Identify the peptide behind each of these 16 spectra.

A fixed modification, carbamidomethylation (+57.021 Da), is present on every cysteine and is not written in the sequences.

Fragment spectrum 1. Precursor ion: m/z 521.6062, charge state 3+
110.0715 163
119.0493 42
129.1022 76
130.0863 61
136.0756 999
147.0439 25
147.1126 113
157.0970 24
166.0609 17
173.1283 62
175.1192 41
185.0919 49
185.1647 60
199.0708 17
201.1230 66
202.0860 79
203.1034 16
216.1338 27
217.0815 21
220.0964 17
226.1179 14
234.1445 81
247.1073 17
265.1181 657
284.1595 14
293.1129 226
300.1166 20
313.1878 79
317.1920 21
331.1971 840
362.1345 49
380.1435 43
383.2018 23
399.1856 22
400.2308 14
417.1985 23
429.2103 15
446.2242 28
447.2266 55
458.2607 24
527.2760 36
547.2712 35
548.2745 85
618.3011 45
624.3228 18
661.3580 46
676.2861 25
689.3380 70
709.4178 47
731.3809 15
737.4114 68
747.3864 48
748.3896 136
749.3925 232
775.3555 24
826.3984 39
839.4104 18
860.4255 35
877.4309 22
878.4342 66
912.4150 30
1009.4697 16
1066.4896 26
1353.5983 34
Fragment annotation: immonium H = 110.07 | y1 = 175.12 | b2-NH3 = 300.12 | y3-NH3 = 383.20 | y3 = 400.23 | b4 = 527.28 | y5 = 618.30 | b5 = 624.32 | y6 = 689.34 | a6 = 709.42 | b6 = 737.41 | y7 = 826.40
Hits:
* CRPLPLHASMPQR [fairly high, 90%]
Measured neutral mass: 1561.797 Da

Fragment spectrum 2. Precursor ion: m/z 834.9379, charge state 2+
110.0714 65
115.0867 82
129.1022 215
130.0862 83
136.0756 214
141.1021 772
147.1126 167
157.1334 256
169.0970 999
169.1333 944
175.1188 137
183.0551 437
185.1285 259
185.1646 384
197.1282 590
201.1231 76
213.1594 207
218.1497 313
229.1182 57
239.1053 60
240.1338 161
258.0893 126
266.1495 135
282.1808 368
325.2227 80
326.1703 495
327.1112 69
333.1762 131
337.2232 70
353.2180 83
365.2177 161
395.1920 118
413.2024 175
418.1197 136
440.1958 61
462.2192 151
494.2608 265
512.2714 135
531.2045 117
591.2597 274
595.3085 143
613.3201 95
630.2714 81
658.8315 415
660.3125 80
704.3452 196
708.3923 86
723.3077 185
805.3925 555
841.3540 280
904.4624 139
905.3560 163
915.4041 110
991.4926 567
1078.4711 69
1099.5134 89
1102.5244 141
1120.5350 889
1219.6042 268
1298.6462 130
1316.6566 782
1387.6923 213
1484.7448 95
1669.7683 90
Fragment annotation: y1-H2O = 129.10 | y1-NH3 = 130.09 | internal AP-CO = 141.10 | y1 = 147.11 | a2 = 157.13 | internal AP = 169.10 | internal PV-CO = 169.13 | b2 = 185.13 | internal PV = 197.13 | y2-NH3 = 201.12 | y2 = 218.15 | internal VE = 229.12 | internal APA = 240.13 | internal PAP = 266.15 | b3 = 282.18 | a4 = 325.22 | internal PVE = 326.17 | y3 = 333.18 | b4 = 353.22 | internal PAPV = 365.22 | internal PVES = 413.20 | y4 = 462.22 | internal PAPVE = 494.26 | internal PVESV = 512.27 | y5 = 591.26 | internal PVESVT = 613.32 | y12^2 = 658.83 | y6 = 704.35 | y7 = 805.39 | y8 = 904.46 | y9 = 991.49 | y10-H2O = 1102.52 | y10 = 1120.54 | y11 = 1219.60 | y12-H2O = 1298.65 | y12 = 1316.66 | y13 = 1387.69 | y14 = 1484.74
Hits:
* IAPAPVESVTIEEDAK [high, 99%]
Measured neutral mass: 1667.861 Da

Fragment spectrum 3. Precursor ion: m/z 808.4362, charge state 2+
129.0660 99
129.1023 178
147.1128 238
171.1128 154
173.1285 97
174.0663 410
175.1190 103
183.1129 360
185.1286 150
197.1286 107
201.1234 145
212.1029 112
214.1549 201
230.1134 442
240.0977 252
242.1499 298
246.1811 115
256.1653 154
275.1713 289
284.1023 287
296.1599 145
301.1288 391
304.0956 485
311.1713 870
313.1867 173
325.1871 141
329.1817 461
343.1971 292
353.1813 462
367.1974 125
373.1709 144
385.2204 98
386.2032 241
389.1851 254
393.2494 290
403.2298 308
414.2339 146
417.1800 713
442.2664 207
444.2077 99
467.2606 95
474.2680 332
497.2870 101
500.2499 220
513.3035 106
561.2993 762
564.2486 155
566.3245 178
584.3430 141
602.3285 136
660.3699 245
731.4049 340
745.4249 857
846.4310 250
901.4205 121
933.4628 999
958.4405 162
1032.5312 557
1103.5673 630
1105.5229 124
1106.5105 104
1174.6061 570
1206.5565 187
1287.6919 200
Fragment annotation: internal GA = 129.07 | y1-H2O = 129.10 | y1 = 147.11 | internal AV = 171.11 | a2 = 173.13 | b2-H2O = 183.11 | internal LA = 185.13 | b2 = 201.12 | internal TQ-H2O = 212.10 | internal QL-CO = 214.15 | internal TQ = 230.11 | internal QL = 242.15 | internal LAA = 256.17 | y3 = 275.17 | b3-H2O = 311.17 | internal QLA = 313.19 | internal TQL-H2O = 325.19 | b3 = 329.18 | internal TQL = 343.20 | internal AVSD = 373.17 | y4-H2O = 385.22 | y4-NH3 = 386.20 | y4 = 403.23 | internal TQLA = 414.23 | b4 = 442.27 | y5 = 474.27 | b5 = 513.30 | y6 = 561.30 | b6-H2O = 566.32 | b6 = 584.34 | y7 = 660.37 | y8 = 731.40 | y9 = 846.43 | y10 = 933.46 | y11 = 1032.53 | y12 = 1103.57 | y13 = 1174.61 | y14 = 1287.69
Hits:
* VTQLAAVSDAVSAQGAK [high, 99%]
Measured neutral mass: 1614.858 Da

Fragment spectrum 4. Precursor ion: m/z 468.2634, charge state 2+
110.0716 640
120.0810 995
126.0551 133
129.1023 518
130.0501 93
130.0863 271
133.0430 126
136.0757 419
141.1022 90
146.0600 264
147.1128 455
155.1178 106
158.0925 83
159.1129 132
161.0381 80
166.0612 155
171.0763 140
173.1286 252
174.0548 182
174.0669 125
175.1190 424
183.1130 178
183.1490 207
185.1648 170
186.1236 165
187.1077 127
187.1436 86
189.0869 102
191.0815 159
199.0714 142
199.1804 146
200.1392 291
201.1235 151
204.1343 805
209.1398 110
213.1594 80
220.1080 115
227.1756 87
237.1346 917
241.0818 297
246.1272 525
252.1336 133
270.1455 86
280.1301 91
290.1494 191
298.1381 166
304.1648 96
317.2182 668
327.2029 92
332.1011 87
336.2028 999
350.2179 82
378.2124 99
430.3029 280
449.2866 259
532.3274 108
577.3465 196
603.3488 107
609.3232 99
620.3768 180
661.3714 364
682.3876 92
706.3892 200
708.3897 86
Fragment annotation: immonium F = 120.08 | y1-H2O = 129.10 | y1-NH3 = 130.09 | y1 = 147.11 | a2 = 200.14 | b3 = 327.20 | y5 = 609.32 | y6 = 708.39
Hits:
* NLVIDFSK [fairly high, 90%]
Measured neutral mass: 934.512 Da

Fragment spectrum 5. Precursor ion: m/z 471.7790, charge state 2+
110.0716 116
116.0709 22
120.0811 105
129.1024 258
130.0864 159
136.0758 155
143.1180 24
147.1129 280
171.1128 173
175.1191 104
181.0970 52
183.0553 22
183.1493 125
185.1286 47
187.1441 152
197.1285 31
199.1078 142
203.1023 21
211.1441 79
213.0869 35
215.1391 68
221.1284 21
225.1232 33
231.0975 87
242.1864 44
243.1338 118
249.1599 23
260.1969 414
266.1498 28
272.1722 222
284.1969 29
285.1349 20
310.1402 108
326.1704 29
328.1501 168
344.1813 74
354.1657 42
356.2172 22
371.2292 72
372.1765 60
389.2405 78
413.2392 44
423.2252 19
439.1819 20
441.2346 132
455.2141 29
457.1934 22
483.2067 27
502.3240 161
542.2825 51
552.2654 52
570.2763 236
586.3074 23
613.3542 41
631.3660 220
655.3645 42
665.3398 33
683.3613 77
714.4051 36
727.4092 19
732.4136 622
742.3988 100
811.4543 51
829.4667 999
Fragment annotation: y1-H2O = 129.10 | y1-NH3 = 130.09 | y1 = 147.11 | internal PT-CO = 171.11 | internal PT-H2O = 181.10 | a2 = 183.15 | internal PT = 199.11 | internal TE-CO = 203.10 | b2 = 211.14 | internal TE-H2O = 213.09 | internal EL-CO = 215.14 | internal EL-H2O = 225.12 | internal TE = 231.10 | y2-H2O = 242.19 | internal EL = 243.13 | y2 = 260.20 | a3 = 284.20 | internal PTE-H2O = 310.14 | internal TEL-H2O = 326.17 | internal PTE = 328.15 | internal TEL = 344.18 | internal ELE-H2O = 354.17 | internal LEL = 356.22 | y3-H2O = 371.23 | internal ELE = 372.18 | y3 = 389.24 | a4 = 413.24 | b4-H2O = 423.23 | b4 = 441.23 | y4 = 502.32 | internal PTELE = 570.28 | y5-H2O = 613.35 | y5 = 631.37 | a6 = 655.36 | b6 = 683.36 | y6-H2O = 714.41 | y6 = 732.41 | y7-H2O = 811.45 | y7 = 829.47
Hits:
* IPTELELK [high, 99%]
Measured neutral mass: 941.543 Da

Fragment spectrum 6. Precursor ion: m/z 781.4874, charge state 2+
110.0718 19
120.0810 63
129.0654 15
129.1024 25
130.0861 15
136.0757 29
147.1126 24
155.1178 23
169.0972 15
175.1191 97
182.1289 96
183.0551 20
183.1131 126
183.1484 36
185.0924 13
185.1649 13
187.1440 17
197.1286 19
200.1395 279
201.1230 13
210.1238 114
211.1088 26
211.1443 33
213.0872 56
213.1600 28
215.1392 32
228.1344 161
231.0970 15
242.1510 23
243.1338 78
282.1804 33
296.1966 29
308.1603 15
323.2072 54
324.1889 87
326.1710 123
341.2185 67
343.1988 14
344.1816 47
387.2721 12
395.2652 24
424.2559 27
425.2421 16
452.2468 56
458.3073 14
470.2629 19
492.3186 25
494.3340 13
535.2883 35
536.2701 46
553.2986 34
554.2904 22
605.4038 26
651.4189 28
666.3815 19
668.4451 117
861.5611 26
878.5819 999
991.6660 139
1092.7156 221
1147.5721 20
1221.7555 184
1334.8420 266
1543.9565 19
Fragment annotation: y1 = 175.12 | internal LP-CO = 183.15 | internal VL-CO = 185.16 | internal TL-CO = 187.14 | internal TL-H2O = 197.13 | a2 = 200.14 | b2-H2O = 210.12 | b2-NH3 = 211.11 | internal LP = 211.14 | internal ET-H2O = 213.09 | internal VL = 213.16 | internal TL = 215.14 | b2 = 228.13 | internal ET = 231.10 | internal LE = 243.13 | internal PLA = 282.18 | b3-H2O = 323.21 | b3-NH3 = 324.19 | internal LET-H2O = 326.17 | b3 = 341.22 | internal LET = 344.18 | y3 = 387.27 | internal LPLA = 395.27 | b4-H2O = 452.25 | y4 = 458.31 | b4 = 470.26 | internal PLPLA = 492.32 | internal PLALV = 494.33 | b5-H2O = 553.30 | internal PLPLAL = 605.40 | y6-NH3 = 651.42 | b6-H2O = 666.38 | y6 = 668.45 | y8-NH3 = 861.56 | y8 = 878.58 | y9 = 991.67 | y10 = 1092.72 | y11 = 1221.76 | y12 = 1334.84
Hits:
* QVLETLPLPLALVR [high, 99%]
Measured neutral mass: 1560.960 Da

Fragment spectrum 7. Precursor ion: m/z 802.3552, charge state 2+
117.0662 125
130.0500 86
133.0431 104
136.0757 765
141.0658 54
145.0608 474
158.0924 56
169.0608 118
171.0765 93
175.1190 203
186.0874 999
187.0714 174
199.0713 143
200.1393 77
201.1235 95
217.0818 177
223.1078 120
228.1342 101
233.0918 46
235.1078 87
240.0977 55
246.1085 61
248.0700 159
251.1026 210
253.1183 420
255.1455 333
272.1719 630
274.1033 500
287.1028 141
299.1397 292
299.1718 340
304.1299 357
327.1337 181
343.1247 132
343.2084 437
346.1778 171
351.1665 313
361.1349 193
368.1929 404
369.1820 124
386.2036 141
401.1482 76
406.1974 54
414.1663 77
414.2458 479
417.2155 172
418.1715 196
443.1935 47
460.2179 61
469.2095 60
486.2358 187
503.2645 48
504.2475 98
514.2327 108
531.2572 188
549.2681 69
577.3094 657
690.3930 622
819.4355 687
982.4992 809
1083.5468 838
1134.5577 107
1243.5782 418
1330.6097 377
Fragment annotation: a2 = 117.07 | immonium C(cam) = 133.04 | immonium Y = 136.08 | b2 = 145.06 | y1-NH3 = 158.09 | internal GE-H2O = 169.06 | y1 = 175.12 | internal GE = 187.07 | internal ES-H2O = 199.07 | internal ES = 217.08 | internal YA = 235.11 | a3 = 246.11 | internal SC = 248.07 | y2-NH3 = 255.15 | y2 = 272.17 | b3 = 274.10 | b4-H2O = 343.12 | y3 = 343.21 | b4 = 361.13 | internal YEL = 406.20 | y4 = 414.25 | y5 = 577.31 | y6 = 690.39 | y7 = 819.44 | y8 = 982.50 | y9 = 1083.55 | y10 = 1243.58 | y11 = 1330.61
Hits:
* SGESCTYELYAAPR [high, 99%]
Measured neutral mass: 1602.696 Da

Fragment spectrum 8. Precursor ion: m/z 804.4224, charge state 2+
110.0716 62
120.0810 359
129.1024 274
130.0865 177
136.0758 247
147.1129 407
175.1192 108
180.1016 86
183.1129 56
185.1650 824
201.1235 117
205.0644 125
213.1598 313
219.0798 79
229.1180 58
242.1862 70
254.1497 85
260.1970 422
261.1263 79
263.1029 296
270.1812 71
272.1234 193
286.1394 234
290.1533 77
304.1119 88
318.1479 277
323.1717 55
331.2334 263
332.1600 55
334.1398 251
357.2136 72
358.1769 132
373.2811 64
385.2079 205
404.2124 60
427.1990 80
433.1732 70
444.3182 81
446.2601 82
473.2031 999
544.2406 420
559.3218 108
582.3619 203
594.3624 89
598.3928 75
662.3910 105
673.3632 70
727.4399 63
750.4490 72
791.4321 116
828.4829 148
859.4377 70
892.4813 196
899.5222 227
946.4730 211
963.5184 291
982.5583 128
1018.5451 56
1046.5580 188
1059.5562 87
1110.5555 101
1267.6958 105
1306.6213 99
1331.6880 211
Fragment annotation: y1-H2O = 129.10 | y1-NH3 = 130.09 | y1 = 147.11 | a2 = 185.17 | b2 = 213.16 | a3 = 242.19 | y2 = 260.20 | b3 = 270.18 | internal VGD = 272.12 | internal GDL = 286.14 | a4 = 357.21 | y3 = 373.28 | b4 = 385.21 | internal GDLM(ox) = 433.17 | y4 = 444.32 | y6-CH4SO = 598.39 | y6 = 662.39 | y7-CH4SO = 727.44 | y7 = 791.43 | y8-CH4SO = 828.48 | y8 = 892.48 | y9-CH4SO = 899.52 | y9 = 963.52 | y10-CH4SO = 1046.56 | y10 = 1110.56 | y13-CH4SO = 1331.69
Hits:
* LVGDLM(ox)ATEAM(ox)ALLK [high, 99%]
Source protein: tRNA-specific adenosine deaminase 2 (LOC118275499, A0A9R0DDI9) | Residues: 128-142 | Species: Spodoptera frugiperda | Measured neutral mass: 1606.830 Da

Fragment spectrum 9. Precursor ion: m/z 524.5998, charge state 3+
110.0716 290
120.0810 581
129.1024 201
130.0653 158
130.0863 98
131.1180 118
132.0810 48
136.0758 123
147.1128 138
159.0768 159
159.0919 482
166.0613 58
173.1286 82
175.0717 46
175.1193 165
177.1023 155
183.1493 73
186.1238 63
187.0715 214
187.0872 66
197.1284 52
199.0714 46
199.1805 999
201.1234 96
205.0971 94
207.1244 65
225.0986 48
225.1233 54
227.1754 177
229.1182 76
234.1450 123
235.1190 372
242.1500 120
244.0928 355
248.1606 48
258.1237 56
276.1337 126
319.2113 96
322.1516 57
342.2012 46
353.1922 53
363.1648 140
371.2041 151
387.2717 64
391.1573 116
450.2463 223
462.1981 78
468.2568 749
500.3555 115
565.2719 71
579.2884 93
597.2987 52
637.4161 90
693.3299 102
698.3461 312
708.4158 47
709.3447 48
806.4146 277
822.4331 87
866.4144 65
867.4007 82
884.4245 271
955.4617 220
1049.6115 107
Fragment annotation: immonium H = 110.07 | immonium F = 120.08 | y1-H2O = 129.10 | y1-NH3 = 130.09 | y1 = 147.11 | internal DA-CO = 159.08 | immonium W = 159.09 | y3-H2O^2 = 177.10 | internal DA = 187.07 | a2 = 199.18 | internal ID-CO = 201.12 | internal GF = 205.10 | internal PH-CO = 207.12 | internal HS = 225.10 | b2 = 227.18 | internal ID = 229.12 | y2 = 234.15 | internal PH = 235.12 | internal DAG = 244.09 | internal AW = 258.12 | internal AGF = 276.13 | internal PHS = 322.15 | b3 = 342.20 | y3-H2O = 353.19 | y3 = 371.20 | y4-H2O = 450.25 | y4 = 468.26 | y5-H2O = 579.29 | y5 = 597.30 | y6 = 698.35 | y7-H2O = 866.41 | y7-NH3 = 867.40 | y7 = 884.42 | y8 = 955.46
Hits:
* LIDAGFAWTEPHSK [high, 99%]
Measured neutral mass: 1570.778 Da

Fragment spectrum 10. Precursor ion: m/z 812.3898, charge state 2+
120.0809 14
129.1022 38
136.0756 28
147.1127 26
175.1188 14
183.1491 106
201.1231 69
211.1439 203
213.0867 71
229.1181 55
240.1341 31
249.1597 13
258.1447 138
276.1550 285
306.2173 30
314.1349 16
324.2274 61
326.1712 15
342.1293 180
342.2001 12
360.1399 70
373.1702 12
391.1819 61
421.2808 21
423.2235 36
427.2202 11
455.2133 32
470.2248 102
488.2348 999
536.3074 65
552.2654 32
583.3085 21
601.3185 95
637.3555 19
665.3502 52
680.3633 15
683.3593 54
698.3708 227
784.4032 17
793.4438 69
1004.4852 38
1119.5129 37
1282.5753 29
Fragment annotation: immonium Y = 136.08 | y1 = 175.12 | a2 = 201.12 | b2 = 229.12 | b3 = 342.20 | y6 = 784.40 | y8 = 1004.49 | y9 = 1119.51 | y10 = 1282.58
Hits:
* DILYDGYYLTMTR [fairly high, 90%]
Measured neutral mass: 1622.765 Da

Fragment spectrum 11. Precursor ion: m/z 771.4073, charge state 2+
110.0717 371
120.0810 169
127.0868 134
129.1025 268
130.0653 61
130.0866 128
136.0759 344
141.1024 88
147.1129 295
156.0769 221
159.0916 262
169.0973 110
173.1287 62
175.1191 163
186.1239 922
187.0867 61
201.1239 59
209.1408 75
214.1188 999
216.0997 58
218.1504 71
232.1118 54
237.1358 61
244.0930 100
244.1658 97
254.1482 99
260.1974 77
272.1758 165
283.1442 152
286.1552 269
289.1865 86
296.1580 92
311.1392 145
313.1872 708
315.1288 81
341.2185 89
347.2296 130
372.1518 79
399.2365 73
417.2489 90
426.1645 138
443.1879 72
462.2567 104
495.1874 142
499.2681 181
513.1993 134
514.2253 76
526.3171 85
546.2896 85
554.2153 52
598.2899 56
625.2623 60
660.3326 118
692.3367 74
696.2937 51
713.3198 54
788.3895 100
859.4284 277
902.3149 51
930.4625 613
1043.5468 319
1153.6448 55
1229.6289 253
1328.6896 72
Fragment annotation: y1-H2O = 129.10 | y1-NH3 = 130.09 | y1 = 147.11 | immonium W = 159.09 | a2 = 186.12 | y2-NH3 = 201.12 | b2 = 214.12 | internal NE-CO = 216.10 | y2 = 218.15 | internal NE = 244.09 | internal VW = 286.16 | y3 = 289.19 | b3-NH3 = 296.16 | b3 = 313.19 | internal QNE = 372.15 | y4-H2O = 399.24 | y4 = 417.25 | internal AQNE = 443.19 | b4 = 499.27 | y5 = 546.29 | y6 = 660.33 | y7 = 788.39 | y8 = 859.43 | y9 = 930.46 | y10 = 1043.55 | y11 = 1229.63 | y12 = 1328.69
Hits:
* NVVWIAAQNEQAAK [high, 99%]
Source protein: valine--tRNA ligase (SFRICE_041245, A0A2H1WE93) | Residues: 186-199 | Species: Spodoptera frugiperda | Measured neutral mass: 1540.800 Da

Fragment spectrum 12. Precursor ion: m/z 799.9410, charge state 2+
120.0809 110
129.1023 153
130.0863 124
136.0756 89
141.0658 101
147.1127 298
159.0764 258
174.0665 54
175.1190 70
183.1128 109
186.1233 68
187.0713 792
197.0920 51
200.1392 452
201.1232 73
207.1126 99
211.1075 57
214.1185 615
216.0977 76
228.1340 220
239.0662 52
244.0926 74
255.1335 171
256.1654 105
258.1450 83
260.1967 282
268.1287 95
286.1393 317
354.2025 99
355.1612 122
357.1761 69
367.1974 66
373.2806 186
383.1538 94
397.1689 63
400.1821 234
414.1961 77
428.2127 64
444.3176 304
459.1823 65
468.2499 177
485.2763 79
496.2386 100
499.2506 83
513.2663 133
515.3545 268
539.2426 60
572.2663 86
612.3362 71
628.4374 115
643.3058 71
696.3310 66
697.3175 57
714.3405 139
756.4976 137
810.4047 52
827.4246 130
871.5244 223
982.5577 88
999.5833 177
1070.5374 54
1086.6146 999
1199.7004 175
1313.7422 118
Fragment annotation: y1-H2O = 129.10 | y1-NH3 = 130.09 | y1 = 147.11 | a2 = 159.08 | internal IS-H2O = 183.11 | internal VN-CO = 186.12 | b2 = 187.07 | internal NI-CO = 200.14 | internal IS = 201.12 | internal VN = 214.12 | internal SQ = 216.10 | internal NI = 228.13 | internal QD = 244.09 | internal LAA = 256.17 | a3 = 258.15 | y2 = 260.20 | b3-H2O = 268.13 | b3 = 286.14 | internal DQL = 357.18 | y3 = 373.28 | b4-NH3 = 383.15 | b4 = 400.18 | internal DQLA = 428.21 | y4 = 444.32 | internal SQDQ = 459.18 | b5-NH3 = 496.24 | b5 = 513.27 | y5 = 515.35 | y6 = 628.44 | y7 = 756.50 | y8 = 871.52 | y9-NH3 = 982.56 | y9 = 999.58 | y10 = 1086.61 | y11 = 1199.70 | y12 = 1313.74
Hits:
* GEVNISQDQLAALLK [high, 99%]
Measured neutral mass: 1597.867 Da

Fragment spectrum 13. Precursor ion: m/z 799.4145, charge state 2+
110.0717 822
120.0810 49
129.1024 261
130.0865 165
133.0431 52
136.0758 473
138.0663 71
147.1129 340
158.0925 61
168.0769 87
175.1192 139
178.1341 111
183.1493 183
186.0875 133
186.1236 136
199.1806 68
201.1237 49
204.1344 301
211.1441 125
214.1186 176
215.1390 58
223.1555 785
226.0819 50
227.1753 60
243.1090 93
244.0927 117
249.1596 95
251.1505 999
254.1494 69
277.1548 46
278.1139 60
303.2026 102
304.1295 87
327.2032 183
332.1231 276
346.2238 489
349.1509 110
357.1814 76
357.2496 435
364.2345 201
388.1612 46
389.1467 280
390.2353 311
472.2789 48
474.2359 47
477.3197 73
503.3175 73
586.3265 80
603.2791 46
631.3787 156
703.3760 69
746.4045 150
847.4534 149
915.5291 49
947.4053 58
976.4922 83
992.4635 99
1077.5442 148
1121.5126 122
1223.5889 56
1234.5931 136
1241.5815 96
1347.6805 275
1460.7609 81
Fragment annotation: immonium H = 110.07 | y1-H2O = 129.10 | y1-NH3 = 130.09 | immonium Y = 136.08 | y1 = 147.11 | internal PI-CO = 183.15 | internal LL-CO = 199.18 | internal PI = 211.14 | a2 = 223.16 | internal EN-H2O = 226.08 | internal LL = 227.18 | internal EN = 244.09 | b2 = 251.15 | internal NY = 278.11 | b3-H2O = 346.22 | y3 = 357.25 | b3 = 364.23 | y4 = 472.28 | b4 = 477.32 | b6-NH3 = 703.38 | y8 = 992.46 | y9 = 1121.51 | y10 = 1234.59 | b10 = 1241.58 | y11 = 1347.68 | y12 = 1460.76
Hits:
* HLLIENYENDPIK [high, 99%]
Measured neutral mass: 1596.814 Da

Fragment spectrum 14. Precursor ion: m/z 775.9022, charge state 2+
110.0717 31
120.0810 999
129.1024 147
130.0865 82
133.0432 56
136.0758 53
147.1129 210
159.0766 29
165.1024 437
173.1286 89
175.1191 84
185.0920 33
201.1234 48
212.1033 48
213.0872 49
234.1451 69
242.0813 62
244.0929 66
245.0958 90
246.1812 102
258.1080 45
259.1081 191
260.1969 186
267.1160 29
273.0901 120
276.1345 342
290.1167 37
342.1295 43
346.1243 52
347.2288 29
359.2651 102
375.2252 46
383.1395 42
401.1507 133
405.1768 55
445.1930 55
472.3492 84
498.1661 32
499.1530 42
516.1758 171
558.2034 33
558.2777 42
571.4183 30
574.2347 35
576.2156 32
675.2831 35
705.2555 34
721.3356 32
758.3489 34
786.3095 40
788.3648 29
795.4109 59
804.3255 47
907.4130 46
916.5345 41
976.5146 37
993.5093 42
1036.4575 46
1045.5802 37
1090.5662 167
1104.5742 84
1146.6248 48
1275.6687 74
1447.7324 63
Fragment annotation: immonium F = 120.08 | y1-H2O = 129.10 | y1-NH3 = 130.09 | y1 = 147.11 | y2 = 246.18 | internal QE = 258.11 | b2-NH3 = 259.11 | b2 = 276.13 | internal ESE = 346.12 | y3 = 359.27 | b3 = 405.18 | internal SEEV = 445.19 | y4 = 472.35 | y5 = 571.42 | y8 = 916.53 | y9 = 1045.58 | y10 = 1146.62 | y11 = 1275.67
Hits:
* FQETESEEVIIVK [high, 99%]
Measured neutral mass: 1549.790 Da

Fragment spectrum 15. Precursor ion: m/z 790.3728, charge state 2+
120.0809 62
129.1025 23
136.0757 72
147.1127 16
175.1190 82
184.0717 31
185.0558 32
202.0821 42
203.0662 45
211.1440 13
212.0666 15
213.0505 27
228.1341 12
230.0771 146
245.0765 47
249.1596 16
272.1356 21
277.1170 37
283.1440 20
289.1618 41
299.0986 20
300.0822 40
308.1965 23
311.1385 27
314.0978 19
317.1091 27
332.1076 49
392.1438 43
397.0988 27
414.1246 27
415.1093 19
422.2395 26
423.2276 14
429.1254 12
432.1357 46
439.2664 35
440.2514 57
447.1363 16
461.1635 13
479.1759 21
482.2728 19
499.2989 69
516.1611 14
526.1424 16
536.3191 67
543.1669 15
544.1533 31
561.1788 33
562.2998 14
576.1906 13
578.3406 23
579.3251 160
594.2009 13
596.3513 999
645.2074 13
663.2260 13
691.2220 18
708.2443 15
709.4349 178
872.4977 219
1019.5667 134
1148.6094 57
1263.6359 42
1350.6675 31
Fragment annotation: immonium F = 120.08 | immonium Y = 136.08 | y1 = 175.12 | internal DS-H2O = 185.06 | a2 = 202.08 | internal DS = 203.07 | internal IP = 211.14 | b2-H2O = 212.07 | b2-NH3 = 213.05 | internal IN = 228.13 | b2 = 230.08 | internal DE = 245.08 | y2-NH3 = 272.14 | internal EF = 277.12 | internal FY-CO = 283.14 | y2 = 289.16 | b3-H2O = 299.10 | b3-NH3 = 300.08 | internal IPP = 308.20 | internal FY = 311.14 | internal SDE-H2O = 314.10 | b3 = 317.11 | internal SDE = 332.11 | internal DEF = 392.14 | b4-H2O = 414.12 | b4-NH3 = 415.11 | internal PPIN = 422.24 | b4 = 432.14 | internal DSDE = 447.14 | internal SDEF = 479.18 | y4-NH3 = 482.27 | y4 = 499.30 | b5-H2O = 543.17 | b5-NH3 = 544.15 | b5 = 561.18 | y5-NH3 = 579.33 | y5 = 596.35 | b6-NH3 = 691.22 | b6 = 708.24 | y6 = 709.43 | y7 = 872.50 | y8 = 1019.57 | y9 = 1148.61 | y10 = 1263.64 | y11 = 1350.67
Hits:
* NDSDEFYIPPINR [high, 99%]
Measured neutral mass: 1578.731 Da

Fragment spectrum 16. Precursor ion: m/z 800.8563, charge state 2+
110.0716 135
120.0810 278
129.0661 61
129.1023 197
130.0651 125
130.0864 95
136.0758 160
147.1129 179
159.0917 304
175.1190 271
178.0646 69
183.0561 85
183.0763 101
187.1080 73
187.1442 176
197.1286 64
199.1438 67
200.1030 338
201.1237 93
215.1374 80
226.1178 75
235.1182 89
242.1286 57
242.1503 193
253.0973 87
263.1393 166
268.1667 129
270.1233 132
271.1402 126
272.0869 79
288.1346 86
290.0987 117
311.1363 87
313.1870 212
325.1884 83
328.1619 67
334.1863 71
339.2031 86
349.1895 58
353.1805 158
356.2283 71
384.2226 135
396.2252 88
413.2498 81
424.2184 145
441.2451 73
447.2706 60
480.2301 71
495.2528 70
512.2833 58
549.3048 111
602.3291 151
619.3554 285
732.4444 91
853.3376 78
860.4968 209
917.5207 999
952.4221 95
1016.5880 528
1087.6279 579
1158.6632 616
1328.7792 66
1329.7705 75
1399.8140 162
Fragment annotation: immonium F = 120.08 | y1-H2O = 129.10 | y1-NH3 = 130.09 | y1 = 147.11 | immonium W = 159.09 | y2-NH3 = 201.12 | b2-H2O = 270.12 | b2 = 288.13 | y3 = 349.19 | y4 = 480.23 | y7 = 853.34 | y8 = 952.42
Hits:
* WTVDFVDEEMMAK [fairly high, 90%]
Measured neutral mass: 1599.698 Da

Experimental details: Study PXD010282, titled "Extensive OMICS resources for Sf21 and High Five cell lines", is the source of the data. Species listed for the study: Spodoptera frugiperda and Trichoplusia ni. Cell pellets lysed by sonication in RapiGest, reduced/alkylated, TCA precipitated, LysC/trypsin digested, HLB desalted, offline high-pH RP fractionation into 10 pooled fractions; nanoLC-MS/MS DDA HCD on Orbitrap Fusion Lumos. Peptides were produced with trypsin as the protease. Note that fragments of known charge are reported as if singly charged.